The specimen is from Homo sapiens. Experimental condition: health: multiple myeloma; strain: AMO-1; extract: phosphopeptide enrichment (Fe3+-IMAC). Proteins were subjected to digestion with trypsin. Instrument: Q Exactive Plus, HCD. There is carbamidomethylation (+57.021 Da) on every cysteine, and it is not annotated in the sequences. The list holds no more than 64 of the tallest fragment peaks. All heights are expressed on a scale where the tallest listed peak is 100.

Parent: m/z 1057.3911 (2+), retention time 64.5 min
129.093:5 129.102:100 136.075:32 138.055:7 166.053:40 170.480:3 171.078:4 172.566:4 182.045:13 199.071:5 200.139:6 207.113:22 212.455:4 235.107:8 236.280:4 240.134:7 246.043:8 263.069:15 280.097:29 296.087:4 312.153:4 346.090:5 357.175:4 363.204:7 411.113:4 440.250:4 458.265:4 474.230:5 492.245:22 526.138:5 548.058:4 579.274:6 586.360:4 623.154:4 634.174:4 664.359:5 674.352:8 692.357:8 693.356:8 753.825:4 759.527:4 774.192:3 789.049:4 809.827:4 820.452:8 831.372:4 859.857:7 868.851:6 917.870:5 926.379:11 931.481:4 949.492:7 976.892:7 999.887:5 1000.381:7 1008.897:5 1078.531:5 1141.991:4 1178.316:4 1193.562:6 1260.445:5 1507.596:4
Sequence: YAKESLKEEDES[Phospho]DDDNM[Oxidation]
Match confidence: high
Modifications: phosphorylation on S12 and oxidation on M17
Formula: C81H125N20O42PS
Calculated monoisotopic mass: 2112.7719 Da
Cleavages seen: 11 of 16
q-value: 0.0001
Taxon: Homo sapiens
Residues the ladder does not order: Y1-A2, E11-D15
Ions assigned:
immonium Y: 136.075
y1: 166.053
int(AK): 200.139
a2: 207.113
b2: 235.107
y2-NH3: 263.069
y2: 280.097
b3: 363.204
b4-H2O: 474.230
b4: 492.245
b5: 579.274
a6: 664.359
b6-H2O: 674.352
b6: 692.357
b13-H3PO4²⁺: 753.825
b7: 820.452
b15-H3PO4²⁺: 868.851
b8-H2O: 931.481
b8: 949.492
b9: 1078.531
b10: 1193.562